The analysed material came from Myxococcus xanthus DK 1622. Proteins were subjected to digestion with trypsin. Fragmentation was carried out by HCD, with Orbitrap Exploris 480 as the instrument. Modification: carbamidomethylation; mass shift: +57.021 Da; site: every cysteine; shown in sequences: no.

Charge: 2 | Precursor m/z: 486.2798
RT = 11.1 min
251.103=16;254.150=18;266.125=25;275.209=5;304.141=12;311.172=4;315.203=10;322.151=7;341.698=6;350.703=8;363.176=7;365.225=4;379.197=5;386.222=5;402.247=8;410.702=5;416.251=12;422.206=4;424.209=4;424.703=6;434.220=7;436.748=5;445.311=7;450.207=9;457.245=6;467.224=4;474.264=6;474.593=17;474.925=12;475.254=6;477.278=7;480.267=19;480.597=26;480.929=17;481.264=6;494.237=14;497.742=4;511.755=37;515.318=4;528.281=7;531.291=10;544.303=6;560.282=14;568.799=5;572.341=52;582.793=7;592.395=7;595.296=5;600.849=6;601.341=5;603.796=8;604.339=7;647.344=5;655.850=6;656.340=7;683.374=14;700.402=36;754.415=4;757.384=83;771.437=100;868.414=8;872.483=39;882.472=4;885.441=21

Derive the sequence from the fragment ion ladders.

The precursor's neutral mass is 970.545 Da, given m/z 486.2798 and charge 2+.

y ladder, read from the C-terminal end, beginning with water plus a proton (19.018):
y? 315.203: +296.185 = a gap, not read here
y? 416.251: +101.048 = T
y? 515.318: +99.067 = V
y? 572.341: +57.023 = G
y? 700.402: +128.061 = Q
y? 771.437: +71.035 = A
y? 872.483: +101.046 = T
Going from the last y ion to the whole peptide (MH+): 99.07 = V

From these steps alone: VTAQGVT[296.185].

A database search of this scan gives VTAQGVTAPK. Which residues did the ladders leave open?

APK accounts for the 296.185 gap (calc. 296.185).
The whole peptide comes to 970.545 Da, against 970.545 measured.

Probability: 99%
Explained peaks: {"b3-H2O+": 254.15, "y3+": 315.20, "y7-H2O++": 341.70, "y7++": 350.70, "y8++": 386.22, "y4+": 416.25, "y9++": 436.75, "b5+": 457.25, "precursor-H2O++": 477.28, "y5+": 515.32, "y6+": 572.34, "y7-NH3+": 683.37, "y7+": 700.40, "y8-NH3+": 754.42, "y8+": 771.44, "y9+": 872.48}
Another precursor seems to contribute: SYSPHQPEEINR [z=3] - b2+ 251.10, y3+ 402.25, y4+ 531.29, y6+ 757.38, y7+ 885.44